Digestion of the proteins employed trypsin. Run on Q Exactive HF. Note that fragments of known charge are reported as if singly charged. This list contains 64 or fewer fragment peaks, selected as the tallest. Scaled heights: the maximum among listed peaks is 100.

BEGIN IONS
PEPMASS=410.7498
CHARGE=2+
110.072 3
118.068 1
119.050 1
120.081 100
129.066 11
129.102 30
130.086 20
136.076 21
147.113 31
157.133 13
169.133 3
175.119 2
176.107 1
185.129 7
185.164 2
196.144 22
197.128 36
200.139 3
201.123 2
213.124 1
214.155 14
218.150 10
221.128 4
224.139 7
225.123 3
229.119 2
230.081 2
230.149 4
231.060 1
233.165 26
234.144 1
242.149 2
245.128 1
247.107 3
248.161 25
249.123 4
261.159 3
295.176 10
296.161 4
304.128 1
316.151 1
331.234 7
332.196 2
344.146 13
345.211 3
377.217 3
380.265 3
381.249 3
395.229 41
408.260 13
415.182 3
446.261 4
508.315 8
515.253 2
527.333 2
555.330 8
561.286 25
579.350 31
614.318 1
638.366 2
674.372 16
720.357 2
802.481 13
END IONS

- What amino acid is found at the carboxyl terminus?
  K, lysine.

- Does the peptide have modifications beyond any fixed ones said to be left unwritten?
  None.

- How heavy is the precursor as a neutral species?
  First m/z − 1.00728, then × 2: 819.485 Da.

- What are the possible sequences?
  #1 QIAIFTK	near certain, 99%

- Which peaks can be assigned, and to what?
  Imm-F = 120.08; y1-H2O = 129.10; y1-NH3 = 130.09; y1 = 147.11; IA-CO internal = 157.13; IA internal = 185.13; a2 = 214.16; FT-CO internal = 221.13; b2-H2O = 224.14; b2-NH3 = 225.12; y2-H2O = 230.15; IF-CO internal = 233.17; b2 = 242.15; y2 = 248.16; FT internal = 249.12; IF internal = 261.16; b3-H2O = 295.18; b3-NH3 = 296.16; AIF internal = 332.20; y3-H2O = 377.22; y3 = 395.23; b4-H2O = 408.26; y4 = 508.32; b5-H2O = 555.33; y5 = 579.35

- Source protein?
  Subtilisin-like protease (BRADI_2g51440v3, A0A0Q3N0I0), residues 643 to 649.